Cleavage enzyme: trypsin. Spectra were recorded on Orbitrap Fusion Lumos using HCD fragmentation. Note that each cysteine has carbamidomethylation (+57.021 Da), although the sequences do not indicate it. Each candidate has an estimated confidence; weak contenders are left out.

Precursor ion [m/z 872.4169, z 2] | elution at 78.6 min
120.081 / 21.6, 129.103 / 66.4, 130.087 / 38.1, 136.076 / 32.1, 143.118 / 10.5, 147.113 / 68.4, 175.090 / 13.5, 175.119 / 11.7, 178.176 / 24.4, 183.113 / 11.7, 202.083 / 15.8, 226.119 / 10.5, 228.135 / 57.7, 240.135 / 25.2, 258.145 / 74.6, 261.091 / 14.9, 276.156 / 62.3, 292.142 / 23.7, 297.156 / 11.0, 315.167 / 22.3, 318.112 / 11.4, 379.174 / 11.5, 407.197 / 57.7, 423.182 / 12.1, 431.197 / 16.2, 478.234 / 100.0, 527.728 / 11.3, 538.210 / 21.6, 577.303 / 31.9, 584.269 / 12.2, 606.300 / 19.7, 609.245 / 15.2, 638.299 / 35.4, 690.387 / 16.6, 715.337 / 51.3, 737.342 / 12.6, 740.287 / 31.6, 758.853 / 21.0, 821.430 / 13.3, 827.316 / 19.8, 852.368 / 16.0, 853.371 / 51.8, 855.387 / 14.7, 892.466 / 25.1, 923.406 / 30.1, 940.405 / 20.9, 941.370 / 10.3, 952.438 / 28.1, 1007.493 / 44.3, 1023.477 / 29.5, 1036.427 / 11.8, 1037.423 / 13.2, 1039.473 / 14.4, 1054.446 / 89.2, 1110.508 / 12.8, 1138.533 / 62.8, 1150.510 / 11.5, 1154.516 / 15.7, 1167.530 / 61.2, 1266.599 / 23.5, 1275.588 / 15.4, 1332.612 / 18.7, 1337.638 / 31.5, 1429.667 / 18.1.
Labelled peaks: 147.113 y1+ +K, 276.156 y2+ +E, 407.197 y3+ +M, 478.234 y4+ +A, 577.303 y5+ +V, 690.387 y6+ +L, 821.430 y7+ +M, 892.466 y8+ +A, 1007.493 y9+ +D, 1138.533 y10+ +M, 1275.588 y11+ +H, 638.299 y11++, 1332.612 y12+ +G, 1429.667 y13+ +P, 715.337 y13++, 758.853 y14++ +S, 228.135 b2+ +IN, 315.167 b3+ +S, 606.300 b6+ +PGH, 737.342 b7+ +M, 852.368 b8+ +D, 923.406 b9+ +A, 1054.446 b10+ +M, 527.728 b10++, 1167.530 b11+ +L, 584.269 b11++, 1266.599 b12+ +V, 1337.638 b13+ +A, 129.103 y1-H2O+, 130.087 y1-NH3+, 258.145 y2-H2O+, 297.156 b3-H2O+, 1036.427 b10-H2O+, 1037.423 b10-NH3+, 1150.510 b11-NH3+, 202.083 int NS, 261.091 int ME, 292.142 int PGH, 318.112 int MDA, 379.174 int SPGH, 423.182 int PGHM, 431.197 int DAML, 538.210 int PGHMD, 609.245 int PGHMDA
Call: INSPGHMDAMLVAMEK
Estimated probability: 99%
Modified residues: none
Chemical formula: C73H122N20O23S3
Monoisotopic mass: 1742.8154 Da
Error: +2.2 ppm
Matched intensity: 77%
Bonds covered: 14 of 15
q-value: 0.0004
Order taken from the database: I1-N2